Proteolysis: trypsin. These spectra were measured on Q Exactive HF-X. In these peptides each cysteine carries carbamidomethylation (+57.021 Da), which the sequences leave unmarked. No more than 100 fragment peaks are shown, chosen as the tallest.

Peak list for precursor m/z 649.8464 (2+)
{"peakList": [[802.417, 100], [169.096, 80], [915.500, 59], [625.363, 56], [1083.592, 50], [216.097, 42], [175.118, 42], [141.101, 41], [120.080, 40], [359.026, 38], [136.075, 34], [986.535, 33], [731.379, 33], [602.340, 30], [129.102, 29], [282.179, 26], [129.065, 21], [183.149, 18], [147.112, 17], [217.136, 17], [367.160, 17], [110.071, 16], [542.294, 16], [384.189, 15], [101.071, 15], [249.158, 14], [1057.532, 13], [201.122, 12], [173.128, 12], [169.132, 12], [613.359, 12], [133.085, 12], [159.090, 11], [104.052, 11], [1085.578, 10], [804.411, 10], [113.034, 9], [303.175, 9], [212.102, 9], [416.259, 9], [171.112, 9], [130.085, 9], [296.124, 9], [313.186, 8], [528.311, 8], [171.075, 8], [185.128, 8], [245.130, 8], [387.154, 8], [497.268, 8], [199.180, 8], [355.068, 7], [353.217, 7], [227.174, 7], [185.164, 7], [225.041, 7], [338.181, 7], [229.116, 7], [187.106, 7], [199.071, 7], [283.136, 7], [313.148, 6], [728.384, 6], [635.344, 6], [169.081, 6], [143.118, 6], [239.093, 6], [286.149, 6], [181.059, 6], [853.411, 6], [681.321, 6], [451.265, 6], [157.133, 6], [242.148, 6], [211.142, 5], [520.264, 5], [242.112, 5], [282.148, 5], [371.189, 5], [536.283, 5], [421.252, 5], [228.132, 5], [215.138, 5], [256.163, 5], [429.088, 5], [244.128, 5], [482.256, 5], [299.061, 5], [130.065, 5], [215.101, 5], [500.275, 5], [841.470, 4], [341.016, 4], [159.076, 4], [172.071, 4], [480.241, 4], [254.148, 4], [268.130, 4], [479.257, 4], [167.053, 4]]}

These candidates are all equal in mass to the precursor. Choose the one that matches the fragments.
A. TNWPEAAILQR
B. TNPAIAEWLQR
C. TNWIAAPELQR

Best fit: B

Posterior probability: 99%
Fragment assignments:
imm Q 101.07
imm W 159.09
y1 175.12
b2-NH3 199.07
b2 216.10
AIA internal 256.16
PAI internal 282.18
NPA internal 283.14
y2-NH3 286.15
b3-NH3 296.12
y2 303.18
b3 313.15
PAIA internal 353.22
b4-NH3 367.16
b4 384.19
y3 416.26
b5-H2O 479.26
b5-NH3 480.24
PAIAE internal 482.26
b5 497.27
y9^2 542.29
y4 602.34
y5 731.38
y6 802.42
y7 915.50
y8 986.54
y9 1083.59